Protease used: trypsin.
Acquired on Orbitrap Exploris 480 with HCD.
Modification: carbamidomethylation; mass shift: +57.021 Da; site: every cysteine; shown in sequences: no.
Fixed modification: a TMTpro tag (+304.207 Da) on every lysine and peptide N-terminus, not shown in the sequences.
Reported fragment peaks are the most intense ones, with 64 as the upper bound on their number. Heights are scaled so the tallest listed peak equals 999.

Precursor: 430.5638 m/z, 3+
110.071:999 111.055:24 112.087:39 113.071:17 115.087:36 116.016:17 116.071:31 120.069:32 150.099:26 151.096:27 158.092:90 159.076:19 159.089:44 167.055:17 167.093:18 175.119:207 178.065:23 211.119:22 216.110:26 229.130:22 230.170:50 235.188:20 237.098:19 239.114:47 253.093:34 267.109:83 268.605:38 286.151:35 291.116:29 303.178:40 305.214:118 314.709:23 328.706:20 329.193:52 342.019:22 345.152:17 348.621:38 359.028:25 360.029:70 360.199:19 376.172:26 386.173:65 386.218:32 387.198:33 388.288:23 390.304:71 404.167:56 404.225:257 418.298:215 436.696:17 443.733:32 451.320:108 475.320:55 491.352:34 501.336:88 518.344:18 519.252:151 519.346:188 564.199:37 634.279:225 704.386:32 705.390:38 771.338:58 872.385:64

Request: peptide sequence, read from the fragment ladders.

The precursor's neutral mass is 1288.670 Da, given m/z 430.5638 and charge 3+.

The y ions, taken from the C-terminus, build up from water plus a proton (19.018):
y1 175.119: +156.101 = R
y? 303.178: +128.059 = tentatively Q, or A + G, order unknown
y? 404.225: +101.047 = T
y? 519.252: +115.027 = D
y? 634.279: +115.027 = D
y? 771.338: +137.059 = H
y? 872.385: +101.047 = T
Last y -> MH+ (whole peptide): 417.29 = L/I with the terminal +304.21

b ladder, read from the N-terminal end, beginning with a proton (1.007):
b1 418.298: +417.291 = L/I with the terminal +304.21
b2 519.346: +101.048 = T

Sequence with mass gaps: LTHDDT(128.059 Da)R. I and L are not distinguished.

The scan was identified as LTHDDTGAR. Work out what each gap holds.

128.059 = GA (calculated 128.059)
The peptide's calculated mass is 1288.670 Da.

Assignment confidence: near certain, 99%
Matched peaks: immonium H 110.071; immonium R-NH3 112.087; y1-NH3 158.092; int. TG 159.076; y1 175.119; int. TH-CO 211.119; y2-NH3 229.130; int. TH 239.114; int. HD 253.093; y3-NH3 286.151; y3 303.178; tag ion 305.214; b3 2+ 328.706; y7 2+ 386.173; b4 2+ 386.218; y4-NH3 387.198; a1 390.304; y4 404.225; b1 418.298; y8 2+ 436.696; b5 2+ 443.733; a2 491.352; b2-H2O 501.336; y5 519.252; b2 519.346; y6 634.279; y7 771.338; y8 872.385